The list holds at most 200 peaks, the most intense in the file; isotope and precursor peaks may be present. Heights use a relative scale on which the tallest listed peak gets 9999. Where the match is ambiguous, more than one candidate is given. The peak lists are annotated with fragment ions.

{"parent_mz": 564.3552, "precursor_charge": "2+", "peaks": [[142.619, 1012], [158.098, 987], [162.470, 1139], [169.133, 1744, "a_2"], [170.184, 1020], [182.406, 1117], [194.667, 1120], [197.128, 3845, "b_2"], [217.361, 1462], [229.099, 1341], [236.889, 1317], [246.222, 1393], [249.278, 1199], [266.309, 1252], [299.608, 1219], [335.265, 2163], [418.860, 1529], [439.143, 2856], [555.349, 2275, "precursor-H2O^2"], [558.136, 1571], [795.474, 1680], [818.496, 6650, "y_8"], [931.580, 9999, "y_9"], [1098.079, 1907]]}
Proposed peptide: PVLATSLVSLK (prob. 60%)
Neutral mass: 1126.696 Da

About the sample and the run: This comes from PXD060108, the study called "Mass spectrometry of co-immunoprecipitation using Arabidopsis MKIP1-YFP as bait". The sample was obtained from Arabidopsis thaliana. The sample: strain: Col-0; extract: anti-YFP co-immunoprecipitate. Digestion of the proteins employed trypsin. Instrument: Q Exactive. These are deconvoluted peaks, so an ion of higher charge, the precursor included, can appear at its 1+ m/z.